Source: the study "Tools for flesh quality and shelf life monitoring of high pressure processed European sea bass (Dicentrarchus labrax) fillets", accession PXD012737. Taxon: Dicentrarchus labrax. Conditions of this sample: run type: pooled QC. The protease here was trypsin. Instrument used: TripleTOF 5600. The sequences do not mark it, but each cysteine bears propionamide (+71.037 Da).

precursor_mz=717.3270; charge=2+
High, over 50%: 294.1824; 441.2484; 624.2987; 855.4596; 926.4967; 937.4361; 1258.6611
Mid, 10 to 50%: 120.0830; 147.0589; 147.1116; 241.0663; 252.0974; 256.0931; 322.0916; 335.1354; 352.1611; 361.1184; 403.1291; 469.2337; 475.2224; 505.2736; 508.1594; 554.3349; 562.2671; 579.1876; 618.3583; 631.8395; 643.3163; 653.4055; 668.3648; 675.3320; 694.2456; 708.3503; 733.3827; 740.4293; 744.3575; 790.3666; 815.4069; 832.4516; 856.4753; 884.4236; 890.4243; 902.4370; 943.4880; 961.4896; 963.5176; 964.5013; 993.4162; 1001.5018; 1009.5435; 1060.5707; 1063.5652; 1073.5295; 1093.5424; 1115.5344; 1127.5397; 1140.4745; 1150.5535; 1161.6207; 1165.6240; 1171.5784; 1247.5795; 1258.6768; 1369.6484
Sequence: GECM(+15.99)ADSVLFFK
Conf.: 99%
Modified residues: oxidation on M4 | Calculated monoisotopic mass: 1432.6367 Da | Error: +1.9 ppm | Intensity explained: 39% | Backbone bonds with an ion: 10 of 11 | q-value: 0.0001
Matched peaks: [(120.08, "immonium F"), (147.11, "y1"), (294.18, "y2"), (361.12, "b3"), (441.25, "y3"), (508.16, "b4"), (554.33, "y4"), (579.19, "b5"), (624.30, "y10^2+"), (653.41, "y5"), (740.43, "y6"), (855.46, "y7"), (926.50, "y8"), (993.42, "b9"), (1073.53, "y9"), (1140.47, "b10"), (1247.58, "y10")]